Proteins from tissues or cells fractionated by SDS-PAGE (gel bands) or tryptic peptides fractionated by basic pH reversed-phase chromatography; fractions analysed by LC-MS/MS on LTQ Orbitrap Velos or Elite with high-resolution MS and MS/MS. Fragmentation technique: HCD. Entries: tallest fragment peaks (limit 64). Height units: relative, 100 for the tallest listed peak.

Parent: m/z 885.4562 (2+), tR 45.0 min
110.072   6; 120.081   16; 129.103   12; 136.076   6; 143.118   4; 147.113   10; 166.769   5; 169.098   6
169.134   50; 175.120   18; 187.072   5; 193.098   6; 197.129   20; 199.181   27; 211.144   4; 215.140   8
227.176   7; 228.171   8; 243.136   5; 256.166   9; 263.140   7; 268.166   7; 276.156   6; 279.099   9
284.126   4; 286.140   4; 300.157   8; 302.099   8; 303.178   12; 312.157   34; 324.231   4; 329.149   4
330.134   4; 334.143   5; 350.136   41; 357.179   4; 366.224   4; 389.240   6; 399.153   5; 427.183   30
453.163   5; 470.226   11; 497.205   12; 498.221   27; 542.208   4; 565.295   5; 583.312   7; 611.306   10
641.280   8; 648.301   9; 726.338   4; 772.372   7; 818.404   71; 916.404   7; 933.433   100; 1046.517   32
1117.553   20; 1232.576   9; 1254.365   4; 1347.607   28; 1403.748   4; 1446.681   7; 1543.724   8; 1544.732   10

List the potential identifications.
LLPVDDAIN(+0.98)GLSEEQR [near certain, 99%]

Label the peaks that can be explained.
169.134 int(PV-28); 175.120 y1; 187.072 int(DA); 197.129 int(PV); 199.181 a2; 211.144 int(LP); 227.176 b2; 286.140 int(IN(+0.98)G); 300.157 int(DAI); 302.099 int(DDA); 303.178 y2; 312.157 int(PVD); 324.231 b3; 357.179 int(AIN(+0.98)G); 427.183 int(PVDD); 498.221 int(PVDDA); 611.306 int(PVDDAI); 648.301 y5; 772.372 y14^2; 818.404 y7; 916.404 y8-17; 933.433 y8; 1046.517 y9; 1117.553 y10; 1232.576 y11; 1347.607 y12; 1446.681 y13; 1543.724 y14; 1544.732 y14 iso1

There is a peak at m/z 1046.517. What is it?
mz=1046.517; ion=y9; description=the last 9 residues (INGLSEEQR), charge 1+

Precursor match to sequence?
Error in ppm: +7.6 (calculated m/z 885.4494).